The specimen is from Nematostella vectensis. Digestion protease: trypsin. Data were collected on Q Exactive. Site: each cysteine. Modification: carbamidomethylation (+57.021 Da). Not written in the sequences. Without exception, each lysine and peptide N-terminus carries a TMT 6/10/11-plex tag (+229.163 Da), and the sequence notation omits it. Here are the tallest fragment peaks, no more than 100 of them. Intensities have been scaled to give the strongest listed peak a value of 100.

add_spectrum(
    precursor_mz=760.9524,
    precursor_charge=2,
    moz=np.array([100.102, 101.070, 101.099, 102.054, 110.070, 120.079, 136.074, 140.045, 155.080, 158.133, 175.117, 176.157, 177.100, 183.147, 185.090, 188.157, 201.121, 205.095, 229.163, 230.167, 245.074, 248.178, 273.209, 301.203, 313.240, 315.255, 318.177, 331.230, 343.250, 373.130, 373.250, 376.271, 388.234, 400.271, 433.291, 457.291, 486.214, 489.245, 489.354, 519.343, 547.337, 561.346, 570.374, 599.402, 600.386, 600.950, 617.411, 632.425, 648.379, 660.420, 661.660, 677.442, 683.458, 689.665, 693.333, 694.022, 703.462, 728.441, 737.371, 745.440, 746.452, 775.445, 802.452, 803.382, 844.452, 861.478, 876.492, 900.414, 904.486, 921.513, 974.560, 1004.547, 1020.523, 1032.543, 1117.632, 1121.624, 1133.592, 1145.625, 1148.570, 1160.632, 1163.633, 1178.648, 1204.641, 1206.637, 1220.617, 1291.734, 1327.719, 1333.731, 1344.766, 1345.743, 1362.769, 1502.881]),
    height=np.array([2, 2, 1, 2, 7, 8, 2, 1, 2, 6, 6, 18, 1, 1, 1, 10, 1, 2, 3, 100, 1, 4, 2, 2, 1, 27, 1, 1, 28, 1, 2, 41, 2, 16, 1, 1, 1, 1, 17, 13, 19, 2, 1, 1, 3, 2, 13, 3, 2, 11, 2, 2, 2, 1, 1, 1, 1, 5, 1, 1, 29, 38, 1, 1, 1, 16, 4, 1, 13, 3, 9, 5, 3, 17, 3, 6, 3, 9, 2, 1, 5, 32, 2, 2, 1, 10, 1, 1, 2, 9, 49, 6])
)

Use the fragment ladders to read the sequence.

Neutral mass 1519.890 Da (precursor m/z 760.9524, 2+).

Reading the y ions from the C-terminus, with water plus a proton (19.018) as the start:
y1 376.271: +357.253 = K(+229.16)
y2 489.354: +113.083 = L/I
y3 617.411: +128.057 = Q
y4 746.452: +129.041 = E
y5 861.478: +115.026 = maybe D
y6 974.560: +113.082 = L/I
y7 1121.624: +147.064 = F
y8 1178.648: +57.024 = G
From the last y ion to the whole peptide (MH+): 342.25 = L/I with the terminal +229.16

b ladder, starting at 1.007 for a proton, read from the N-terminus:
b1 343.250: +342.243 = L/I with the terminal +229.16
b2 400.271: +57.021 = G
b3 547.337: +147.066 = F
b4 660.420: +113.083 = L/I
b5 775.445: +115.025 = maybe D
b6 904.486: +129.041 = E
b7 1032.543: +128.057 = Q
b8 1145.625: +113.082 = L/I
How far from the last b ion to MH+ minus water? 357.26 = K(+229.16)

Partial sequence: LGFL[gap 115.025]EQLK. Any L could be I.

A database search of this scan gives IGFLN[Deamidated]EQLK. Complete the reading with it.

115.025 = N[Deamidated] (calculated 115.027)
The peptide's calculated mass is 1519.902 Da.

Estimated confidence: secure, 99%
Matched peaks:
y1: 376.271
y2: 489.354
y3: 617.411
y4: 746.452
y5: 861.478
y6: 974.560
y7: 1121.624
y8: 1178.648
b1: 343.250
b2: 400.271
b3: 547.337
b4: 660.420
b5: 775.445
b6: 904.486
b7: 1032.543
b8: 1145.625
y3-H2O: 599.402
y3-NH3: 600.386
y4-H2O: 728.441
y5-NH3: 844.452
y8-H2O: 1160.632
a1: 315.255
a3: 519.343
a4: 632.425
a6: 876.492
a7: 1004.547
a8: 1117.632
int. GF-CO: 177.100
int. GF: 205.095
int. N[Deamidated]E: 245.074
int. GFL: 318.177
int. N[Deamidated]EQ: 373.130
int. LN[Deamidated]EQ: 486.214
immonium Q: 101.070
immonium E: 102.054
immonium F: 120.079
cleaved tag: 230.167